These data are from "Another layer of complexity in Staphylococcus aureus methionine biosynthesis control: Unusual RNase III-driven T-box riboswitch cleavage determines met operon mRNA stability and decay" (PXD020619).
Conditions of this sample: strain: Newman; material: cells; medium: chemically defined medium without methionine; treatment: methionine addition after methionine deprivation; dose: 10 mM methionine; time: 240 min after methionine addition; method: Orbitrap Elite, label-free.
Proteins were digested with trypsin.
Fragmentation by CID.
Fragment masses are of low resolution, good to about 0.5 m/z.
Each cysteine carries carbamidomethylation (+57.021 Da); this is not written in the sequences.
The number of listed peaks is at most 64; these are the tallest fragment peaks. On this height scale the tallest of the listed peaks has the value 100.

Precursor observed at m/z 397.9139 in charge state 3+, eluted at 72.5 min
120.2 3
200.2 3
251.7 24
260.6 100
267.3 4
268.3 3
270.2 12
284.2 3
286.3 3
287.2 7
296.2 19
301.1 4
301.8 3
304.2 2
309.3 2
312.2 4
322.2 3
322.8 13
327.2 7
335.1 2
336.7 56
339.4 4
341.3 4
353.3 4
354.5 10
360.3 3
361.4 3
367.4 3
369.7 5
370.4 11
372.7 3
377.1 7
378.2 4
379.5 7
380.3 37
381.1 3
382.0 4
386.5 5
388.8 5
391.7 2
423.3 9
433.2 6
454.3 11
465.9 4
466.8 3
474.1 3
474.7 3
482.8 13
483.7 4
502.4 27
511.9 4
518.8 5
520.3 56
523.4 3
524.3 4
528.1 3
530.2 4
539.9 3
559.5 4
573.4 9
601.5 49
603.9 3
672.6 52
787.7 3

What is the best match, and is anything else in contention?
KVILFAPTFR
Est. probability: 0.99

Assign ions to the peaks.
260.6  y4 2+
336.7  b6 2+
520.3  y4
672.6  b6
601.5  b5
502.4  y4-H2O
296.2  y5 2+
482.8  y8 2+
454.3  b4
423.3  y3
573.4  y5-H2O
369.7  y6 2+
341.3  b3
120.2  imm. F
200.2  a2
322.2  y2
304.2  y2-H2O

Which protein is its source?
CDP-glycerol glycerophosphotransferase family protein (NWMN_0187, A0A0H3KA93), residues 391 to 400; it is shared, with other genes numbering 1.

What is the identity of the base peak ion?
m/z 260.6, ion y4 2+, the last 4 residues (PTFR), charge 2+.